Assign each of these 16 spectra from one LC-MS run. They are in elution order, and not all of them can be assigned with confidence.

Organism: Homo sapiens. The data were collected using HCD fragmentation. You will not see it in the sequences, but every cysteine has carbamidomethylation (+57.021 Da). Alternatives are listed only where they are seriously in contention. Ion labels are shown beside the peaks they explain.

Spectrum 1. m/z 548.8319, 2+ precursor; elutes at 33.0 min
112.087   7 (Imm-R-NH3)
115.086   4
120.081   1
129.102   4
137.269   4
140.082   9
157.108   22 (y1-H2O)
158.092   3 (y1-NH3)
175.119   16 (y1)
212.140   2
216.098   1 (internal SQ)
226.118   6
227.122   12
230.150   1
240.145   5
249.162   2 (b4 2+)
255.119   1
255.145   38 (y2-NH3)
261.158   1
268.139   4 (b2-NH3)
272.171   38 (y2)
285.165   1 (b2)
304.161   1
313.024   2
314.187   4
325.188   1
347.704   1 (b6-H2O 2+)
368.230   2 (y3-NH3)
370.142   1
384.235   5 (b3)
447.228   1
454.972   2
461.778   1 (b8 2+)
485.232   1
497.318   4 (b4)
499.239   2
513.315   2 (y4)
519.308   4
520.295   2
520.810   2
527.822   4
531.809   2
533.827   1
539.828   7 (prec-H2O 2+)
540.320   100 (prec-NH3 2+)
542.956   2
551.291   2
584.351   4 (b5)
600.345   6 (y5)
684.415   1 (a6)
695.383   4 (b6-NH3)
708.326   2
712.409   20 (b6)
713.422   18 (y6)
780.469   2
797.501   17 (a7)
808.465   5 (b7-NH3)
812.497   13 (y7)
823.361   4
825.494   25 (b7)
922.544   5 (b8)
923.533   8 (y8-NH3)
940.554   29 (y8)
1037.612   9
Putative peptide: RQVISQLPR (confidence 99%)
Molecular formula: C47H85N17O13 | Observed mass: 1095.649 Da

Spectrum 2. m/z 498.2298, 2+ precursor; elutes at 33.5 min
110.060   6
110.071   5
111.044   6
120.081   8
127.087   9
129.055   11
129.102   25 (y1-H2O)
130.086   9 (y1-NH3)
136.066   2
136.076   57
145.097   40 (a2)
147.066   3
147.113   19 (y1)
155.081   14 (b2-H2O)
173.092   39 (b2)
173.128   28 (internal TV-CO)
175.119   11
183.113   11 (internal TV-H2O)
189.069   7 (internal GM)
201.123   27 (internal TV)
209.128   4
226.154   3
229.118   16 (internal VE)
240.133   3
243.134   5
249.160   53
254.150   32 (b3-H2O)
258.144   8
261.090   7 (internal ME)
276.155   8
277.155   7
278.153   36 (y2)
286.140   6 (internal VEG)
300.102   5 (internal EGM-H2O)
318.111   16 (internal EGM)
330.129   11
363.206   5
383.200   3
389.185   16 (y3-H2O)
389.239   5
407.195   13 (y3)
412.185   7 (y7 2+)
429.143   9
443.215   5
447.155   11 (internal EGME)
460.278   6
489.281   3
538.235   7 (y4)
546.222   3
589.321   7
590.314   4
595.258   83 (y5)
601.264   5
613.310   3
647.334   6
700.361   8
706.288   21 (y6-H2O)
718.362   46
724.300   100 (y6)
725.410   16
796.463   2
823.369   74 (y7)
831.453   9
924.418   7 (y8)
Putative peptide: ATVEGMEMK (confidence 99%)
Molecular formula: C40H70N10O15S2 | Observed mass: 994.445 Da

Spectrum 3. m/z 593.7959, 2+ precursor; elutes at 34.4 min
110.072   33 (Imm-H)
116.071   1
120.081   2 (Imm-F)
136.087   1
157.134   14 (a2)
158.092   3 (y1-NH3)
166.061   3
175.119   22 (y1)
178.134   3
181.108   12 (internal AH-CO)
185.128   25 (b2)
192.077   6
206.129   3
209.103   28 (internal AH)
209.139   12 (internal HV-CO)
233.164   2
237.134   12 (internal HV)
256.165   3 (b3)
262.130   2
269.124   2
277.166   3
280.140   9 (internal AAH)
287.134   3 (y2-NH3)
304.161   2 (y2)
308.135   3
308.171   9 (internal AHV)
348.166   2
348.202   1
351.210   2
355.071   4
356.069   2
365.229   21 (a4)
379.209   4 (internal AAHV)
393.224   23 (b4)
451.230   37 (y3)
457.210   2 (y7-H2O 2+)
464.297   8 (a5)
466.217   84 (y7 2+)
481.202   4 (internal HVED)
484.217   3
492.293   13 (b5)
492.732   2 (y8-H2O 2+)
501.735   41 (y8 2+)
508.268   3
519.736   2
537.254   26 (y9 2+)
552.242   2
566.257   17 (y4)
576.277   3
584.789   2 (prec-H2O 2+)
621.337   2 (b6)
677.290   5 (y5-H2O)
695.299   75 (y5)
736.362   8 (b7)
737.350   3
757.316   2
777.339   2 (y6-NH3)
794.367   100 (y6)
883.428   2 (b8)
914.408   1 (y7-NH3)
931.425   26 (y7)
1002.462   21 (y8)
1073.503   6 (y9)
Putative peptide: LAAHVEDFER (confidence 99%)
Molecular formula: C52H79N15O17 | Observed mass: 1185.577 Da

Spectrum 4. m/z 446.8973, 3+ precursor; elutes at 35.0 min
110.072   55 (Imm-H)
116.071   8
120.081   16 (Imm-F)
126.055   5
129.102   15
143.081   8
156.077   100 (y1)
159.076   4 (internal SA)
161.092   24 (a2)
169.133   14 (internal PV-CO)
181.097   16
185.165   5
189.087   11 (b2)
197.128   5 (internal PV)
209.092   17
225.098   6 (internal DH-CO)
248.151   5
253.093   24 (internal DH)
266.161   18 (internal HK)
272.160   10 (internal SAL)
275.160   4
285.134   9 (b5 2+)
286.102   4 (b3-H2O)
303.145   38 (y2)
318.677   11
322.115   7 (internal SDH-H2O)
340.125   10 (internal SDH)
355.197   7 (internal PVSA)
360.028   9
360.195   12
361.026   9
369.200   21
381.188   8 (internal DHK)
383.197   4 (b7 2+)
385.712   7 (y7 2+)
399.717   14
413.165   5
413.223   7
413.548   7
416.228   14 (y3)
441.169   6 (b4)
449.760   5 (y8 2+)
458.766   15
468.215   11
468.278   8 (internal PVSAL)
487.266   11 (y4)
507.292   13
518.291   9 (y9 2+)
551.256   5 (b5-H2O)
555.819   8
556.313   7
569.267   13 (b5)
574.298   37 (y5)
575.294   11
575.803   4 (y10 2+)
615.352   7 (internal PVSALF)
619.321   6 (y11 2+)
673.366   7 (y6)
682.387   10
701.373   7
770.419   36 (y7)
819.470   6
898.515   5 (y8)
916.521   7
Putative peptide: TSDHKPVSALFH (confidence 99%)
Molecular formula: C60H91N17O18 | Observed mass: 1337.670 Da

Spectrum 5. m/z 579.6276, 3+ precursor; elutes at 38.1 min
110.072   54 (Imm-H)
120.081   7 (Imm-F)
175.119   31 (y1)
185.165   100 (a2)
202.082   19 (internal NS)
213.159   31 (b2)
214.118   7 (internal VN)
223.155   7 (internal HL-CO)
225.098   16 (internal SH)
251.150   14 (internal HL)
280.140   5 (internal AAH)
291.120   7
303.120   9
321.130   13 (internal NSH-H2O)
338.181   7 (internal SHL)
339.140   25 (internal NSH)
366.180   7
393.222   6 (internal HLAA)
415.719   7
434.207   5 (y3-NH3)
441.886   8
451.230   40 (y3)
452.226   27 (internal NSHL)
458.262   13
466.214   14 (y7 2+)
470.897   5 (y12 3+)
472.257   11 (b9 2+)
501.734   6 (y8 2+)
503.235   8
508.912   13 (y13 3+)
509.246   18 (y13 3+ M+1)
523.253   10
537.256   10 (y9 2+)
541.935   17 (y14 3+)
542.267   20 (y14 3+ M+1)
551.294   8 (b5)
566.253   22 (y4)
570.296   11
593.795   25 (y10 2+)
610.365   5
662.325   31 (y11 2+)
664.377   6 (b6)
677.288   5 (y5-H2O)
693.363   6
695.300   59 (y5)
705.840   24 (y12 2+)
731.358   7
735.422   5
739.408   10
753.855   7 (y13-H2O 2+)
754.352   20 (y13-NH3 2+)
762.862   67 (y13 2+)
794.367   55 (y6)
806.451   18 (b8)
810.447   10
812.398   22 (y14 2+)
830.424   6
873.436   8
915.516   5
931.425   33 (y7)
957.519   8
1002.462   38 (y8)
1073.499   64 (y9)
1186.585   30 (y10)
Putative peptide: IVNSHLAAHVEDFER (confidence 99%)
Molecular formula: C76H117N23O24 | Observed mass: 1735.861 Da

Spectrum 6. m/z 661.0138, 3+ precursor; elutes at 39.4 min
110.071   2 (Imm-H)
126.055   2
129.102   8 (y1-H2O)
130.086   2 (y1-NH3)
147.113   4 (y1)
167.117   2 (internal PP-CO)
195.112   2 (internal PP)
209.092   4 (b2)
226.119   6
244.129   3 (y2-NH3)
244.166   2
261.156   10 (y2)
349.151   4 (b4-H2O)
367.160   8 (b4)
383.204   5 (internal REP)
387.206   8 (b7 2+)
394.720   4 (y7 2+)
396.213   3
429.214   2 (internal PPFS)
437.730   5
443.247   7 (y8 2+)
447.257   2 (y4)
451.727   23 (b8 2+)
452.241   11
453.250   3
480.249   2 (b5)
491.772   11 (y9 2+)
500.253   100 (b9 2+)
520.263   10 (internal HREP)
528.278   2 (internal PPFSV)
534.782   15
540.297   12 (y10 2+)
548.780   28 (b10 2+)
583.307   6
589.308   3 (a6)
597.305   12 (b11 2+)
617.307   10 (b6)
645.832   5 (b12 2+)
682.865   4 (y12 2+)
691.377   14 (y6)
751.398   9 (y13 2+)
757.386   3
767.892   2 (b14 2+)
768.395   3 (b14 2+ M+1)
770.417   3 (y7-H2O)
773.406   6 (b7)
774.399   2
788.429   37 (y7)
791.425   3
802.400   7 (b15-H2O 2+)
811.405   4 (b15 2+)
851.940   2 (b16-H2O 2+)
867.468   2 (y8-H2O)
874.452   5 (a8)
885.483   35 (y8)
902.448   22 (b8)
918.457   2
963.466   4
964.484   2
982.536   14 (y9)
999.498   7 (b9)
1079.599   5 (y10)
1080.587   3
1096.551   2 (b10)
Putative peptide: (pyro)-QPTGIHREPPPPPFSVNK (confidence 99%)
Molecular formula: C91H137N25O25 | Observed mass: 1980.020 Da

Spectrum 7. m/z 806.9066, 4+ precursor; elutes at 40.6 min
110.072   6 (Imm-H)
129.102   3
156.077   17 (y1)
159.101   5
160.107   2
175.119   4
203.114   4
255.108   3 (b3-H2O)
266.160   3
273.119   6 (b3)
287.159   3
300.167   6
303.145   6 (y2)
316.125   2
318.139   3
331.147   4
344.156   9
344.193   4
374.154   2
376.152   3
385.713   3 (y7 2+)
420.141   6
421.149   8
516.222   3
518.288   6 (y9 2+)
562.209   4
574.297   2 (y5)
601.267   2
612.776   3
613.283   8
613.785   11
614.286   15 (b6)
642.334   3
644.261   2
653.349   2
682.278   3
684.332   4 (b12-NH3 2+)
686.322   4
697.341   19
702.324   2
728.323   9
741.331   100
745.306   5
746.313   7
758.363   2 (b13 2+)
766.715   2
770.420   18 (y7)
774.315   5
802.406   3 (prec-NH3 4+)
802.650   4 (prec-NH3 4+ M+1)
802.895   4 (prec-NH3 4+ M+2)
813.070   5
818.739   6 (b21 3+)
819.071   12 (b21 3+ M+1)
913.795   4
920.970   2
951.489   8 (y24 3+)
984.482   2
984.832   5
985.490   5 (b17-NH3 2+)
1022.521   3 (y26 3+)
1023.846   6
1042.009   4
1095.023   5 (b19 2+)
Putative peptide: GTNVNQLNYRSHMELKTSDHKPVSALFH via the M+1 peak (confidence 90%)
Molecular formula: C140H219N43O43S | Observed mass: 3223.597 Da (M+1 peak)

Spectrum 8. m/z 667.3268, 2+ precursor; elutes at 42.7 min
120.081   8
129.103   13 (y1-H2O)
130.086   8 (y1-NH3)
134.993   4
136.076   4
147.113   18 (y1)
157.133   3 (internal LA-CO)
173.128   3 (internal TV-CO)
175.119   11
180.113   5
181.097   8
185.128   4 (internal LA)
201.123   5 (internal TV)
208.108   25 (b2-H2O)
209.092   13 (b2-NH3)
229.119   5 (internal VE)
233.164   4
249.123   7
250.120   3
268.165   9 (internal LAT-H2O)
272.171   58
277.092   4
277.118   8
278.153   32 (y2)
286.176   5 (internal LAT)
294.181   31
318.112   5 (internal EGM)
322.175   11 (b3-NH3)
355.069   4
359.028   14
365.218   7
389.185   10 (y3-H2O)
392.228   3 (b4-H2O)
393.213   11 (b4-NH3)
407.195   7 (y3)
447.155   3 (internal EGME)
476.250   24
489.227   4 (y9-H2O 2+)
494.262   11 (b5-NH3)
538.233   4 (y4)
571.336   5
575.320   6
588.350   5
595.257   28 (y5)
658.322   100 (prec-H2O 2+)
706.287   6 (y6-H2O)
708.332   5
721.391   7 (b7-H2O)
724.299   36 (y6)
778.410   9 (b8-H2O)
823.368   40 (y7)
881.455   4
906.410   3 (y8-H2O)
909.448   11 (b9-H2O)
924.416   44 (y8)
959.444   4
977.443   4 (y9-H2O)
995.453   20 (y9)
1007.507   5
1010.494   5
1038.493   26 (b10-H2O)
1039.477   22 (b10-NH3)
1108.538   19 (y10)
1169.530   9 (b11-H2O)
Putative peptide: QPLATVEGMEMK (confidence 99%)
Molecular formula: C56H96N14O19S2 | Observed mass: 1332.639 Da

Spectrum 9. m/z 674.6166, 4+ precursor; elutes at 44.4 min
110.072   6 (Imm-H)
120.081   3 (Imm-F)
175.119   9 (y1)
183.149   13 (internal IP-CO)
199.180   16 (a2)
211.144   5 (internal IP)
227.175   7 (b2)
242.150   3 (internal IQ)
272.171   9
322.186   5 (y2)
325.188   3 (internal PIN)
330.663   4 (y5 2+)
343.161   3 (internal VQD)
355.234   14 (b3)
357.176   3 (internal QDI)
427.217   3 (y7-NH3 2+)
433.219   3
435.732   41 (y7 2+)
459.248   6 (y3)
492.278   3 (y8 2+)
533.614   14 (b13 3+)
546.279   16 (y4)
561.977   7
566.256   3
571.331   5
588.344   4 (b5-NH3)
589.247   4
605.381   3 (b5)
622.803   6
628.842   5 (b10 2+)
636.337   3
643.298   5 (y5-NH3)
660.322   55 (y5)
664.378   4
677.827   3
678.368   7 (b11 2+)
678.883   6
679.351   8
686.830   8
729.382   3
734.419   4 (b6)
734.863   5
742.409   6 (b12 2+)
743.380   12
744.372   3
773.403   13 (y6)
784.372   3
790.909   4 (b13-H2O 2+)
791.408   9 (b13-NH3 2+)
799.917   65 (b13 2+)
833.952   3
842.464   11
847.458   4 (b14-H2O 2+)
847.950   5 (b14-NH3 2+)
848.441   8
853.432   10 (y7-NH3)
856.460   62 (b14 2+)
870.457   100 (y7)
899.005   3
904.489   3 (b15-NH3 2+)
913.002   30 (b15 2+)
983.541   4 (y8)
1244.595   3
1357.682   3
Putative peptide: IIQLHEKEQHVQDIIPINSHFR via the M+1 peak (confidence 90%)
Molecular formula: C121H192N36O34 | Observed mass: 2694.437 Da (M+1 peak)

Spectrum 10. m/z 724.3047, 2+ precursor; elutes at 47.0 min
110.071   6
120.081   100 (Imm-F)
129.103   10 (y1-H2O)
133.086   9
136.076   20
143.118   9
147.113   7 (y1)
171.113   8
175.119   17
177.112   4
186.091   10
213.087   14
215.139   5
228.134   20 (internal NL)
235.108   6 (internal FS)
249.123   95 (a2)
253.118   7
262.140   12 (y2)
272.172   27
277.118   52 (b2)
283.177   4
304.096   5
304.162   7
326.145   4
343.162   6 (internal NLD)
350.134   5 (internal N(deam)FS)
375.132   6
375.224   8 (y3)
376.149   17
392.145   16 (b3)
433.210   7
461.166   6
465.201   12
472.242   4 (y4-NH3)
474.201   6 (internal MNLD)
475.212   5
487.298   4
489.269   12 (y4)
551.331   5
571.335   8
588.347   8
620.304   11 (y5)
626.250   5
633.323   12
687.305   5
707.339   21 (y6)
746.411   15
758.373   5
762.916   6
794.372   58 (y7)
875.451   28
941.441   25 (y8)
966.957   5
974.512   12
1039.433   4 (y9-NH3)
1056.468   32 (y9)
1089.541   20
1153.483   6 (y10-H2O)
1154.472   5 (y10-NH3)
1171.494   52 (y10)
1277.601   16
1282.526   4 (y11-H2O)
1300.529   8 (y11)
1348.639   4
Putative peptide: FEDN(deam)FSSMNLDK (confidence 99%)
Molecular formula: C62H90N14O24S | Observed mass: 1446.595 Da

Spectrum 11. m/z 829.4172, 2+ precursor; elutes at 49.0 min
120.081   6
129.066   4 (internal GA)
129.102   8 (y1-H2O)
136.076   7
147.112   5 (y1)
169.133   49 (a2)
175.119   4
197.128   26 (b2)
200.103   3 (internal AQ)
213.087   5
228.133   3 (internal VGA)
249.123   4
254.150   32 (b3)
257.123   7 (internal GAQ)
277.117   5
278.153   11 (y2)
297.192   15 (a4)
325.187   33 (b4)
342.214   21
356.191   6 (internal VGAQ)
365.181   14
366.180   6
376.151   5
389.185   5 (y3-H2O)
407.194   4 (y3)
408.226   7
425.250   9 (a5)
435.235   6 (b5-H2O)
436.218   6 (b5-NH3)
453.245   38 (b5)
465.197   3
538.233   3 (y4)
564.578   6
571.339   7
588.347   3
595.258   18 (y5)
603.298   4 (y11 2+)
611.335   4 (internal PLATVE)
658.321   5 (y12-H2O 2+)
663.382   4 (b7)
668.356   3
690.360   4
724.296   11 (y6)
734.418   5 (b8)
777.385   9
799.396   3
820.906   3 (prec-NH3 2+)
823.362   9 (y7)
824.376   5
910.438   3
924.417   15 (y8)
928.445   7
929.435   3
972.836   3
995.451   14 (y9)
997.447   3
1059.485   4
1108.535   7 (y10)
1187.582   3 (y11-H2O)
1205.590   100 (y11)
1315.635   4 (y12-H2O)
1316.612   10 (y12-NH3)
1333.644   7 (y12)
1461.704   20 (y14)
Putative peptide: PVGAQPLATVEGMEMK (confidence 99%)
Molecular formula: C71H120N18O23S2 | Observed mass: 1656.820 Da

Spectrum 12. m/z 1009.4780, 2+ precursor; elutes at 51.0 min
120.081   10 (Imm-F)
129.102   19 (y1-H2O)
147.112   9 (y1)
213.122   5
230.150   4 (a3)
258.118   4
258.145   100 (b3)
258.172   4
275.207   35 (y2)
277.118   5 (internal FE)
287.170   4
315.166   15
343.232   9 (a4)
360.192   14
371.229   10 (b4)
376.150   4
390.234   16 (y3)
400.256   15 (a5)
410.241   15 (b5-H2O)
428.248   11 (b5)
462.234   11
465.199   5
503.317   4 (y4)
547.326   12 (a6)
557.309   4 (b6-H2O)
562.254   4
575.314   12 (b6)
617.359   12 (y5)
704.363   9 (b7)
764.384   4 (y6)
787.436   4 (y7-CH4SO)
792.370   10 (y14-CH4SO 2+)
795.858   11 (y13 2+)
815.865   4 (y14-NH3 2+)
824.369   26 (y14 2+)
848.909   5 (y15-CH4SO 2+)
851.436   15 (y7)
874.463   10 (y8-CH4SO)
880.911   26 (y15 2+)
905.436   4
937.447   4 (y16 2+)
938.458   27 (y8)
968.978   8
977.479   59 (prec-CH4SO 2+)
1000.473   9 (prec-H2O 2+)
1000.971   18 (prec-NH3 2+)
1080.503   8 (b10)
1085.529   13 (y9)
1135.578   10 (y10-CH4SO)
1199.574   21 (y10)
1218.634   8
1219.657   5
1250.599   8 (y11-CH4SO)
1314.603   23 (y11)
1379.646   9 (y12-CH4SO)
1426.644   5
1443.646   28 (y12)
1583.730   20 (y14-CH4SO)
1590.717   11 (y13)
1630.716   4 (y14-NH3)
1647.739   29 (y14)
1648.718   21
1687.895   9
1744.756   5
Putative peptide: SGLLGFEDNFSSM(ox)NLDKK (confidence 99%)
Molecular formula: C87H136N22O31S | Observed mass: 2016.941 Da

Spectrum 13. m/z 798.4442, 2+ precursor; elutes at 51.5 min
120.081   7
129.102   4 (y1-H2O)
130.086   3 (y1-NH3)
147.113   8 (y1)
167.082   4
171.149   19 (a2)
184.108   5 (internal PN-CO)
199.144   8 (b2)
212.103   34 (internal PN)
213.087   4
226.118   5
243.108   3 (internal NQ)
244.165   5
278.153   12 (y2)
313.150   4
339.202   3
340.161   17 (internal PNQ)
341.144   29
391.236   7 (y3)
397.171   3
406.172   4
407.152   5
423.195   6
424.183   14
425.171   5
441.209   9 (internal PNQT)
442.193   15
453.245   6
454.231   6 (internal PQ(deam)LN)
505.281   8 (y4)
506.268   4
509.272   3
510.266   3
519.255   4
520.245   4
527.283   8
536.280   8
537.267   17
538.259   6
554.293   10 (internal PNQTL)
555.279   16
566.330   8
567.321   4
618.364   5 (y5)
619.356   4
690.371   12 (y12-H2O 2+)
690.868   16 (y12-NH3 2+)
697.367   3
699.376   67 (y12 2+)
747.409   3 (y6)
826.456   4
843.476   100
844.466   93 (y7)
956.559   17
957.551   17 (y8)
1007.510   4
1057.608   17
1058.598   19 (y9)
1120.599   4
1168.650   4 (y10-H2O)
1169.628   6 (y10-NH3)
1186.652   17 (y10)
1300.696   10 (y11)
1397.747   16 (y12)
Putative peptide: VVPNQTLPQ(deam)LNIMK (confidence 75%) / VVPNQ(deam)TLPQLNIMK (confidence 15%) / VVPNQTLPQLN(deam)IMK (confidence 5%)
Observed mass: 1594.874 Da

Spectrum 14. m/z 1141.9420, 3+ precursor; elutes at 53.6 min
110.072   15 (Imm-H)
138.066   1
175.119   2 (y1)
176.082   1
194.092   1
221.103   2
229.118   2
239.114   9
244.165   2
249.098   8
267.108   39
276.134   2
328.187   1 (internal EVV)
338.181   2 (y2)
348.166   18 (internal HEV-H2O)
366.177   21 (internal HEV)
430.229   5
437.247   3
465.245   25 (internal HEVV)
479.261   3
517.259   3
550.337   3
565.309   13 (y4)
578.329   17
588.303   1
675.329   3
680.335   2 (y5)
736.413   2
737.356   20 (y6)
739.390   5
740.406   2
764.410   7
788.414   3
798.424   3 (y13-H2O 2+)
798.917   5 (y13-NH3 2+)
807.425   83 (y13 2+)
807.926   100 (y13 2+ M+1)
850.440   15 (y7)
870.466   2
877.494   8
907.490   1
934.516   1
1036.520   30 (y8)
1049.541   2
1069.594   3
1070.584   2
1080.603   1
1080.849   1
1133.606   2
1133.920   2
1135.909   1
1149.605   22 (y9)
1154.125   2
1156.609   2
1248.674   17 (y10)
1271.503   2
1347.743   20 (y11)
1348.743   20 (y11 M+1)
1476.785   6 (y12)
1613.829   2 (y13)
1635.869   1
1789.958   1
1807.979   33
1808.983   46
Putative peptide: SFVVPNQTLPQLNIMKHEVVIWLGDLNYR (confidence 90%)
Molecular formula: C158H247N41O42S | Observed mass: 3422.804 Da

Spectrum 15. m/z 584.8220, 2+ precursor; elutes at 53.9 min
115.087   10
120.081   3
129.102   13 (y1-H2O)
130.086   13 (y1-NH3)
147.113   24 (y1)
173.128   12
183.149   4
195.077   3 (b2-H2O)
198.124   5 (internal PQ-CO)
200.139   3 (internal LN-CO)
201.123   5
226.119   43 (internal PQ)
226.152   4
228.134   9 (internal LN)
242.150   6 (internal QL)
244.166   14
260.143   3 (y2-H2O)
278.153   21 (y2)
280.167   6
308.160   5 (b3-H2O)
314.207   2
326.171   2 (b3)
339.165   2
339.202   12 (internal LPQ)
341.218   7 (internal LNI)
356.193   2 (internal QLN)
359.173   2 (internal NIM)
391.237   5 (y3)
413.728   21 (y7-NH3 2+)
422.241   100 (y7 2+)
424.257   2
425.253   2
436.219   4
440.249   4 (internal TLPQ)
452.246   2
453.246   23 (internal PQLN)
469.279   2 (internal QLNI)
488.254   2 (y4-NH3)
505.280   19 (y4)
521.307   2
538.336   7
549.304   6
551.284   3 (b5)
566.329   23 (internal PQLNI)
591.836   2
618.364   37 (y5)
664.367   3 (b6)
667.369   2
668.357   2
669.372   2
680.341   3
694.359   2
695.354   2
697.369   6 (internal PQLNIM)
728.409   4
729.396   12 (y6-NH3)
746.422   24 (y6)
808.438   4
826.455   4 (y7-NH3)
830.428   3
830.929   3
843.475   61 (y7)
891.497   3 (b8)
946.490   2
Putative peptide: (pyro)-QTLPQLNIMK (confidence 99%)
Molecular formula: C52H89N13O15S | Observed mass: 1167.629 Da

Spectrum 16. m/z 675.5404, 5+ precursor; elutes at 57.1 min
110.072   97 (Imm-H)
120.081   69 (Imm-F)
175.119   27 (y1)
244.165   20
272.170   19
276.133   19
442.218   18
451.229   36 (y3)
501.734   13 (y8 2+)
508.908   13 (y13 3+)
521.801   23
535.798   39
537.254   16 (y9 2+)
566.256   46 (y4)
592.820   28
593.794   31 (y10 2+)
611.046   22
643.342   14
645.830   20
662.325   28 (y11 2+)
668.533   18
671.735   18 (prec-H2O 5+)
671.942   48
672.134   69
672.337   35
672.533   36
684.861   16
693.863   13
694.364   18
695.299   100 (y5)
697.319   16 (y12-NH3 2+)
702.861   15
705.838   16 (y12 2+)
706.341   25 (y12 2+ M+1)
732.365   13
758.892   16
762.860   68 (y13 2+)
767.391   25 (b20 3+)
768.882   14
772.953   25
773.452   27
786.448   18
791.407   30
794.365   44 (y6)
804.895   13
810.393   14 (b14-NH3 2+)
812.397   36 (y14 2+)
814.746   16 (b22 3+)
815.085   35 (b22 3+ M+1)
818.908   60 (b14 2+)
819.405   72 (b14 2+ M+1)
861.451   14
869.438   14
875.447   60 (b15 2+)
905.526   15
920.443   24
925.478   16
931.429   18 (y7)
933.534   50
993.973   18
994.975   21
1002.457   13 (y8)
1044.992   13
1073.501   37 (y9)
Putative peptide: GVAVRFVFHNTTFCIVNSHLAAHVEDFER via the M+1 peak (confidence 90%)
Molecular formula: C152H226N44O42S | Observed mass: 3372.666 Da (M+1 peak)